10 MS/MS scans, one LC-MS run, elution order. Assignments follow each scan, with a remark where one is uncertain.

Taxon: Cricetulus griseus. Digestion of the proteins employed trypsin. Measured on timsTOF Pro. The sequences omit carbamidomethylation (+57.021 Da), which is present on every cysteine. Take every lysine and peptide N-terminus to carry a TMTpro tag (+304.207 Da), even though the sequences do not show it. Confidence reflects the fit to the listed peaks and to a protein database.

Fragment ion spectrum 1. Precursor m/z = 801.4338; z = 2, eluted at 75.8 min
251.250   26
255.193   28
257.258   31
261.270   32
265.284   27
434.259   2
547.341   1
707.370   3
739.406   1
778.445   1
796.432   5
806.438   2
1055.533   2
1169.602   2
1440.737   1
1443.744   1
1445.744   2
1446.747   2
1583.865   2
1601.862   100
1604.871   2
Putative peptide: EICVGCQK
Probability correct: 90%
Theoretical neutral mass: 1600.8562 Da | Mass error: -2.0 ppm | Share of listed intensity explained: 43% | Cleavages seen: 5 of 7 | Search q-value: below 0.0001 | Protein: LIM domain and actin binding 1 (Lima1, G3HX69) | Species: Cricetulus griseus | Precursor neutral mass: 1600.853 Da
Fragment annotation: 1601.862 = precursor | 796.432 = y4 | 707.370 = b3 | 806.438 = b4 | 434.259 = b1 | 1055.533 = y6 | 547.341 = b2 | 778.445 = a4 | 739.406 = y3

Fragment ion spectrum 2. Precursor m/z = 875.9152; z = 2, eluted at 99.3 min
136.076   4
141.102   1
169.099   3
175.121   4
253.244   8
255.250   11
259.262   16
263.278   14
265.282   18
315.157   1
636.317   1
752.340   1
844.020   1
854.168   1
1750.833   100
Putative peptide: SEDYSLPAYMDR
Probability correct: 90%
Theoretical neutral mass: 1749.8204 Da | Mass error: -2.6 ppm | Share of listed intensity explained: 59% | Cleavages seen: 3 of 11 | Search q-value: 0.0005 | Protein: Cytochrome c oxidase subunit 4 (LOC100770670, G3GRW1) | Species: Cricetulus griseus | Precursor neutral mass: 1749.816 Da
Fragment annotation: 1750.833 = precursor | 136.076 = imm(Y) | 175.121 = y1 | 752.340 = y6 | 636.317 = b3

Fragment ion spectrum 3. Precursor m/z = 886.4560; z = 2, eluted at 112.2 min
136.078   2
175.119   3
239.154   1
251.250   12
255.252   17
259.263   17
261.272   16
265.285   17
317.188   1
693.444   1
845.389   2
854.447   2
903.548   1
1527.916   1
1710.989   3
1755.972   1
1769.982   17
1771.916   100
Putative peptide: QLFAYPGCDAGIR
Probability correct: 60%
Precursor neutral mass: 1770.897 Da
Fragment annotation: 1771.916 = precursor | 175.119 = y1 | 136.078 = imm(Y) | 845.389 = y8

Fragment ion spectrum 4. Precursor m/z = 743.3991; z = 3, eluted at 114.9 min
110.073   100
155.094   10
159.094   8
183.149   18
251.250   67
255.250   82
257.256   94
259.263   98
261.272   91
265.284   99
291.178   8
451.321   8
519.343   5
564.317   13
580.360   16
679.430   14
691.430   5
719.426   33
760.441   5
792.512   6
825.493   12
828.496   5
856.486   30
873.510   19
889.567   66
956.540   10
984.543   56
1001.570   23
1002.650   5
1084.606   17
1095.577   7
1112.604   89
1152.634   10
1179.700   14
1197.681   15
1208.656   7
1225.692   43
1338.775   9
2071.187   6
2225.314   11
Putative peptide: CVPVCGVPTEPIALQQR
Probability correct: 90%
Theoretical neutral mass: 2227.1778 Da | Mass error: -1.0 ppm | Share of listed intensity explained: 3% | Cleavages seen: 4 of 16 | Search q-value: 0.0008 | Protein: Complement C1s subcomponent (C1s, A0A8C2MNJ1) | Species: Cricetulus griseus | Precursor neutral mass: 2227.175 Da
Fragment annotation: 564.317 = b2 | 825.493 = y7 | 1152.634 = y10 | 760.441 = b4
Further peaks fit a co-eluting peptide: TLAEHQQLIPLVEK, 3+, precursor 743.12. Ions: 451.321 = y1 | 519.343 = b2 | 580.360 = y2 | 679.430 = y3 | 719.426 = b4 | 792.512 = y4 | 856.486 = b5 | 889.567 = y5 | 984.543 = b6 | 1002.650 = y6 | 1112.604 = b7 | 1225.692 = b8 | 1338.775 = b9

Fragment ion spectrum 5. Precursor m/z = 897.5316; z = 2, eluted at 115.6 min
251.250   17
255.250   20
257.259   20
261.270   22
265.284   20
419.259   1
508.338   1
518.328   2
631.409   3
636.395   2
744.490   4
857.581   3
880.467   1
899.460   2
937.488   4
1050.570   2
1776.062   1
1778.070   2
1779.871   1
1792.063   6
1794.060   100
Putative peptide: NVLLLGEDGAGK
Probability correct: 90%
Theoretical neutral mass: 1793.0544 Da | Mass error: -3.2 ppm | Share of listed intensity explained: 53% | Cleavages seen: 8 of 11 | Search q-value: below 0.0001 | Protein: Dynein light intermediate chain (Dync1li1, A0A8C2QLB3) | Species: Cricetulus griseus | Precursor neutral mass: 1793.049 Da
Fragment annotation: 1794.060 = precursor | 937.488 = y7 | 744.490 = b4 | 857.581 = b5 | 631.409 = b3 | 636.395 = y4 | 1050.570 = y8 | 518.328 = b2 | 419.259 = b1 | 508.338 = y2 | 880.467 = y6

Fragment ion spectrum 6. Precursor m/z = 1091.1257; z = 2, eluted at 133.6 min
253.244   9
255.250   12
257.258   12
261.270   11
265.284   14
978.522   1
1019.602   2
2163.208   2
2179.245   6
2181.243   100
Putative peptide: QMTDVVLAPATDALK
Probability correct: 60%
Precursor neutral mass: 2180.237 Da
Fragment annotation: 2181.243 = precursor | 1019.602 = y7 | 978.522 = b6

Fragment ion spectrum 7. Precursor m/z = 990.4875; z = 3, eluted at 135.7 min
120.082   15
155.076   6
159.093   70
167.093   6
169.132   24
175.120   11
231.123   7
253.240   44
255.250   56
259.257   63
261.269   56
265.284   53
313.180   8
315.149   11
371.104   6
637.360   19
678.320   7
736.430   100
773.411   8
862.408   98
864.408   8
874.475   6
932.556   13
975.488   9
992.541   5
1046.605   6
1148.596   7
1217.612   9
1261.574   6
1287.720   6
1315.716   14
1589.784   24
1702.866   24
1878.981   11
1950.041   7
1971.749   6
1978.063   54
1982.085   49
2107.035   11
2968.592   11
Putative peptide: GQFVPVGGTWVEM(ox)DGNLPSGESMVR
Probability correct: 90%
Theoretical neutral mass: 2968.4384 Da | Mass error: +0.8 ppm | Share of listed intensity explained: 39% | Cleavages seen: 9 of 24 | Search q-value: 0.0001 | Precursor neutral mass: 2968.441 Da
Fragment annotation: 736.430 = b4 | 862.408 = y8 | 159.093 = imm(W) | 637.360 = b3 | 120.082 = imm(F) | 1315.716 = b10-H2O | 932.556 = b6 | 175.120 = y1 | 975.488 = y9 | 678.320 = y6 | 1046.605 = b8 | 1261.574 = y12

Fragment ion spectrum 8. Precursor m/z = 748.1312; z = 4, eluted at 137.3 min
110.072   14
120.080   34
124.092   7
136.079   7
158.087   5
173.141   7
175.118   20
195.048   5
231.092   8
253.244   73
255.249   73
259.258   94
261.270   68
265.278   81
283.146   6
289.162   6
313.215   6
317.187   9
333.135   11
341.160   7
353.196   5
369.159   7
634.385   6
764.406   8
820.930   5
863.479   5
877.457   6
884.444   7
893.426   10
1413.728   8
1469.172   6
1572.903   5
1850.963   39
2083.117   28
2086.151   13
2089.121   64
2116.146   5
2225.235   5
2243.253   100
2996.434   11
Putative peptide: NASGDSGFVPNNIMDIVRPPESGVGR
Probability correct: 60%
Precursor neutral mass: 2988.496 Da
Fragment annotation: 1850.963 = y17 | 120.080 = imm(F) | 175.118 = y1 | 893.426 = b7 | 877.457 = y16^2

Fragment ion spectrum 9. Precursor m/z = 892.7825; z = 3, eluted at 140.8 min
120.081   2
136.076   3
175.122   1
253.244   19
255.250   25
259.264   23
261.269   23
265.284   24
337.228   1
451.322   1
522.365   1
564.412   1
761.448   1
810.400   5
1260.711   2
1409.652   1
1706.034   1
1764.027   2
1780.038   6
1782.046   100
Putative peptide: ETSGMPTESQGAYSAFNVLLNR
Probability correct: 60%
Precursor neutral mass: 2675.326 Da
Fragment annotation: 810.400 = b5 | 136.076 = imm(Y) | 120.081 = imm(F) | 1409.652 = b11 | 175.122 = y1

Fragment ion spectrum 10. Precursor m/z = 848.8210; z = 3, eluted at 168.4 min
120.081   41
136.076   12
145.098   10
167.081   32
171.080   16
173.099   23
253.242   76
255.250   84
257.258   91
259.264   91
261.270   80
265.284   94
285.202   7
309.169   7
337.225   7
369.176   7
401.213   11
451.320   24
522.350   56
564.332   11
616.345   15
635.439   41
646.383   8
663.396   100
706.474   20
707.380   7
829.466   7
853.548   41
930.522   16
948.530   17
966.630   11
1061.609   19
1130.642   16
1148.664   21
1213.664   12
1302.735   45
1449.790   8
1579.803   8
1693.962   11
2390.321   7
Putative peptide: ASTVPSTLSTAEEIFAIAK
Probability correct: 99%
Theoretical neutral mass: 2543.4344 Da | Mass error: +2.7 ppm | Share of listed intensity explained: 41% | Cleavages seen: 12 of 18 | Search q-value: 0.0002 | Precursor neutral mass: 2543.441 Da
Fragment annotation: 663.396 = b4 | 522.350 = y2 | 1302.735 = b11-H2O | 853.548 = y5 | 120.081 = imm(F) | 635.439 = y3 | 451.320 = y1 | 1148.664 = b9 | 706.474 = y4 | 1061.609 = b8 | 948.530 = b7 | 1130.642 = b9-H2O | 930.522 = b7-H2O | 564.332 = b3 | 966.630 = y6 | 1449.790 = b12 | 829.466 = b6-H2O